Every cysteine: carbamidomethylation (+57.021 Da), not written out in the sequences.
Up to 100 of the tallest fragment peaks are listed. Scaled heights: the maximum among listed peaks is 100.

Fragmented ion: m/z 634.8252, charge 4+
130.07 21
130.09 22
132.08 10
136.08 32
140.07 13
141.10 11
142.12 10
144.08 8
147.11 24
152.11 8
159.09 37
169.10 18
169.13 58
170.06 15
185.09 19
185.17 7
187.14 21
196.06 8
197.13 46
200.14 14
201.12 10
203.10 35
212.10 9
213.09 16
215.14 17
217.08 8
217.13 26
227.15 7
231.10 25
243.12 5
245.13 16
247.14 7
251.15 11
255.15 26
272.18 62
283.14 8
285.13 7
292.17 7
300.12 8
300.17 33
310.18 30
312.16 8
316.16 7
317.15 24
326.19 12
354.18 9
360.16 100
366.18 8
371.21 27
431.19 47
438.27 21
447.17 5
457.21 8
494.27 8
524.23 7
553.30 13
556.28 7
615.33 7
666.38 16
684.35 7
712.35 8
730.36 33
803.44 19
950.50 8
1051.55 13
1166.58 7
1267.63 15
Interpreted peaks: y1 (147.11), y2 (310.18), y3 (438.27), y4 (553.30), y5 (666.38), y6 (803.44), y7 (950.50), y8 (1051.55), y9 (1166.58), y10 (1267.63), b2 (300.17), b3 (371.21), b5 (615.33), b6 (730.36), y1-NH3 (130.09), y2-H2O (292.17), b6-H2O (712.35), a2 (272.18), internal DPV (312.16), internal APF (316.16), internal PFD (360.16), internal HLD (366.18), internal APFD (431.19), internal TETD (447.17), internal PFDP (457.21), internal HLDK (494.27), internal PFDPV (556.28), immonium Y (136.08), immonium W (159.09)
Sequence: WLAPFDPVLTETDTFHLDKYK
Est. probability: 0.99
Mods: none
Elemental formula: C121H174N26O34
Precursor error: +1.2 ppm
Matched intensity: 52%
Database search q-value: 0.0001
Neutral mass: 2535.272 Da

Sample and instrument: Source organism: Equus caballus. Recorded for this sample: material: synovial fluid; health: healthy; collection: post mortem, abattoir; extract: ProteoMiner low-abundance protein enrichment, on-bead tryptic digest. Protease: trypsin. These spectra were measured on Q Exactive.